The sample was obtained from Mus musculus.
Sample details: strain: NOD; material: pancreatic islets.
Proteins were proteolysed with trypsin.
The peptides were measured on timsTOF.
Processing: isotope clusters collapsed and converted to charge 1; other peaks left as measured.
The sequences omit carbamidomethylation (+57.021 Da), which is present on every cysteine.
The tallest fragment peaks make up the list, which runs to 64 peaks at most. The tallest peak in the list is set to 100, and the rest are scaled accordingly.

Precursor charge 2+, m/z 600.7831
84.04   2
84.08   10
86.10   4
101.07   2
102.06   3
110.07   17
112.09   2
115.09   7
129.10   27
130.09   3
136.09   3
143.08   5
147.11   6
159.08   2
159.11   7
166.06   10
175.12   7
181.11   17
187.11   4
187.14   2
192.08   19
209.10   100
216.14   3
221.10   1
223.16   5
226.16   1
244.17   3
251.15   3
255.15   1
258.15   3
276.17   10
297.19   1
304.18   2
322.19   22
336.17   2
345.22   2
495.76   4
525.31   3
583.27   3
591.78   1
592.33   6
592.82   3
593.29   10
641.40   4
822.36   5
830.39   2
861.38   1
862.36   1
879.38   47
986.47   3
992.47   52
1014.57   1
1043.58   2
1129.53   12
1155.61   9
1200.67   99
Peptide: AHIGNDTSETR
How sure: 99%
PTMs: none | Theoretical neutral mass: 1199.5531 Da | Precursor error: -1.2 ppm | Backbone bonds with an ion: 7 of 10 | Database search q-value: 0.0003 | Source protein: Protein-glutamine gamma-glutamyltransferase 2 (Tgm2, P21981) | Species: Mus musculus | Neutral mass: 1199.552 Da | Specificity: one end was not made by the enzyme
Marked peaks: 84.04 -> immonium E-18; 86.10 -> immonium L/I; 102.06 -> immonium E; 110.07 -> immonium H; 112.09 -> immonium R-17; 175.12 -> y1; 181.11 -> a2; 209.10 -> b2; 223.16 -> int. HI-28; 251.15 -> int. HI; 276.17 -> y2; 304.18 -> b3-18; 322.19 -> b3; 591.78 -> prec-18^2; 593.29 -> y5; 822.36 -> y7; 861.38 -> y8-18; 862.36 -> y8-17; 879.38 -> y8; 992.47 -> y9; 1129.53 -> y10